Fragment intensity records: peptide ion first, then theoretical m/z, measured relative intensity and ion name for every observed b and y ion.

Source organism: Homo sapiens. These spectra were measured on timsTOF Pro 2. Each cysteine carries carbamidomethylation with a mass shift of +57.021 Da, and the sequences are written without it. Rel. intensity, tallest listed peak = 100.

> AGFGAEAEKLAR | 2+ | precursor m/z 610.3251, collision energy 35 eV
333.156	40	b4+
359.240	100	y3+
487.335	97	y4+
604.273	59	b7+
616.378	38	y5+
687.415	17	y6+
816.457	98	y7+
887.495	100	y8+
944.516	50	y9+
1091.584	45	y10+

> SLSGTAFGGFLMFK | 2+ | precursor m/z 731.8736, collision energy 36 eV
201.123	63	b2+
425.222	51	y3+
446.225	29	b5+
517.262	38	b6+
538.306	70	y4+
742.396	32	y6+
799.417	46	y7+
946.486	100	y8+
1017.523	15	y9+
1262.624	25	y12+

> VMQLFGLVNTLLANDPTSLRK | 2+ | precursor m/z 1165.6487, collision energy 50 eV
303.214	67	y2+
359.175	77	b3+
503.330	26	y4+
676.349	59	b6+
701.430	51	y6+
789.433	82	b7+
816.457	100	y7+
888.501	26	b8+
1001.537	67	y9+
1103.592	33	b10+
1114.621	54	y10+
1216.676	95	b11+
1328.753	26	y12+
1400.797	64	b13+
1442.796	36	y13+
1541.865	26	y14+

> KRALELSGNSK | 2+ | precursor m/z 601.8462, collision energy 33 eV
356.240	18	b3+
469.325	43	b4+
492.241	74	y5+
598.367	15	b5+
605.325	100	y6+
734.368	73	y7+
847.452	41	y8+
1074.590	58	y10+

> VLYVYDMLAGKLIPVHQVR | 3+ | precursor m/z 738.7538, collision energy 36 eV
213.160	70	b2+
368.217	36	y6++
376.223	48	b3+
402.246	52	y3+
475.292	50	b4+
539.305	78	y4+
545.348	45	y9++
573.859	36	y10++
609.378	38	y11++
638.373	12	y5+
665.919	32	y12++
731.440	46	y13++
735.426	100	y6+
788.953	34	y14++
848.510	29	y7+
870.485	11	y15++
920.019	61	y16++
961.594	47	y8+
1001.551	28	y17++
1020.571	45	b18++
1058.093	12	y18++
1089.689	13	y9+
1146.711	27	y10+
1217.748	24	y11+

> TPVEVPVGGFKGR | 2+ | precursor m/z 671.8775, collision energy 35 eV
298.176	23	b3+
427.219	100	b4+
507.304	9	y4+
526.287	54	b5+
564.325	4	y5+
621.347	21	y6+
623.340	13	b6+
720.415	19	y7+
779.430	4	b8+
817.468	91	y8+
916.536	24	y9+
1045.579	21	y10+
1144.647	9	y11+

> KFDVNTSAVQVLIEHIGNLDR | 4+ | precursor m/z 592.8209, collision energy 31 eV
302.658	100	b5++
396.698	88	b7++
403.230	26	y3+
412.722	60	y7++
490.266	75	b4+
517.273	42	y4+
533.786	92	y9++
574.294	45	y5+
590.328	65	y10++
604.309	29	b5+
639.862	34	y11++
687.378	44	y6+
703.891	28	y12++
753.425	64	y13++
792.389	35	b7+
824.437	40	y7+
863.426	25	b8+
953.480	49	y8+
962.494	69	b9+
1066.564	22	y9+
1090.553	25	b10+
1278.716	64	y11+